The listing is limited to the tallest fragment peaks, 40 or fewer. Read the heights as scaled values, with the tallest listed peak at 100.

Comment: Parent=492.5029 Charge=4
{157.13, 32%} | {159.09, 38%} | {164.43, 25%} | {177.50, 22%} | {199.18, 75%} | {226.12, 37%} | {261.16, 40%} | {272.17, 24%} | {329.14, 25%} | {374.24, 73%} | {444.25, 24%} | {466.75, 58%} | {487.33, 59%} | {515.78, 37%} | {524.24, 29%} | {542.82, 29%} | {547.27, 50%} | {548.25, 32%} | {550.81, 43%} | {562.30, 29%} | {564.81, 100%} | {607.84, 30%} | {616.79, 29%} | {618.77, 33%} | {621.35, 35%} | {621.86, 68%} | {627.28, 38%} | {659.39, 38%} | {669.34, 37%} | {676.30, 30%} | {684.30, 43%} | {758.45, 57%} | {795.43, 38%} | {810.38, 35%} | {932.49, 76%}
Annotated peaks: y_2 +NK = 261.16, y_3 +L = 374.24, y_4 +L = 487.33, b_8²⁺ = 548.25, b_10²⁺ +AS = 627.28, b_11²⁺ +N = 684.30, b_10-NH3²⁺ = 618.77
Likeliest peptide: KYEEMREEASNILLNK (prob. 90%)
Formula: C84H139N23O29S
Monoisotopic mass: 1965.9830 Da
Matched intensity: 22%
Bond coverage: 6 of 15
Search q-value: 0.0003
From protein: Unconventional myosin-If (Myo1f, P70248)
Protein positions: 712-727
Taxon: Mus musculus
Neutral mass: 1965.982 Da
Order not fixed by the main ion series: K1-E8, A9-S10, N15-K16

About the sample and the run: Taxon: Mus musculus. Protease for the digest: trypsin. Precursors were fragmented using HCD; instrument: Orbitrap Exploris 480.